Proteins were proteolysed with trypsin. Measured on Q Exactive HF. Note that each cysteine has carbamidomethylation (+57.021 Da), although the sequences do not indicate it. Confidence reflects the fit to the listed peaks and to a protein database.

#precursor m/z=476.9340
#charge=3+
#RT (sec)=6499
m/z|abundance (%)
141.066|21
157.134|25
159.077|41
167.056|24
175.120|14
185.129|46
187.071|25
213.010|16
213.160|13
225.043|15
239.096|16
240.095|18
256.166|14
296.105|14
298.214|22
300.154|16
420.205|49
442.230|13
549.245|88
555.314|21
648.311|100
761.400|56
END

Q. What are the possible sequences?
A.
- GELALAILVENMR - firm, 99%

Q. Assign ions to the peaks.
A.
mz,ion
175.12,y1
420.21,y3
549.25,y4
648.31,y5
761.40,y6
187.07,b2
300.15,b3
555.31,b6
159.08,a2
157.13,int(LA-CO)
185.13,int(LA)
213.16,int(LV)
256.17,int(ALA)
298.21,int(LAL)

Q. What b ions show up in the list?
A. b2, b3 and b6.

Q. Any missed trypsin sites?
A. No site was missed.

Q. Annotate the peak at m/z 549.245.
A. m/z 549.245 is labelled y4, which refers to the last 4 residues (ENMR), charge 1+.